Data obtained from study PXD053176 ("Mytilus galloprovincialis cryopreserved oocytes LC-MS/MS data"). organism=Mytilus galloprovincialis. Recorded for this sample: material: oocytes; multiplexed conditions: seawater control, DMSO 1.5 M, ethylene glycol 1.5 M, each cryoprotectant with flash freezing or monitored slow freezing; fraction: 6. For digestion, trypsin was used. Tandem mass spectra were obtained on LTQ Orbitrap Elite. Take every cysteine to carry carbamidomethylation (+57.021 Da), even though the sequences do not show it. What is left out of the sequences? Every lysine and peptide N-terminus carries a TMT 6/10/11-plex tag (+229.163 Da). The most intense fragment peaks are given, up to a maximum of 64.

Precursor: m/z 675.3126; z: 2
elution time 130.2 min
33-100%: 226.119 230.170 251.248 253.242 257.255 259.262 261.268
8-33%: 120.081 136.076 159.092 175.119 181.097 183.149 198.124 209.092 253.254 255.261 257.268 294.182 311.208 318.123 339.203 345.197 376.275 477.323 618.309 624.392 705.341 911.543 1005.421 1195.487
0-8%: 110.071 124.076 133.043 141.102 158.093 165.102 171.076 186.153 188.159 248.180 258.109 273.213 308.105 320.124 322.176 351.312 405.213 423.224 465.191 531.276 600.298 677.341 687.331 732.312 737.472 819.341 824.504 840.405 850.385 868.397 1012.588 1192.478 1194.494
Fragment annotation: 175.119: y(1) +R, 732.312: y(5), 819.341: y(6) +S, 1005.421: y(7) +W, 345.197: b(1) +D, 531.276: b(2) +W, 618.309: b(3) +S, 705.341: b(4) +S, 868.397: b(5) +Y, 158.093: y(1)-NH3, 318.123: y(2)-NH3, 465.191: y(3)-NH3, 600.298: b(3)-H2O, 687.331: b(4)-H2O, 850.385: b(5)-H2O, 677.341: a(4), 840.405: a(5), 120.081: imm(F), 133.043: imm(C(cam)), 136.076: imm(Y), 159.092: imm(W), 230.170: whole tag
Candidate: DWSSYFCR 99%
Mass error: +2.5 ppm
Share of listed intensity explained: 27%
Bonds covered: 6 of 7
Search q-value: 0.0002
From protein: Myosin XV (MGAL_10B027698, A0A8B6FW72)
Position in protein: 1267-1274
Order not shown by the fragments: F6-C7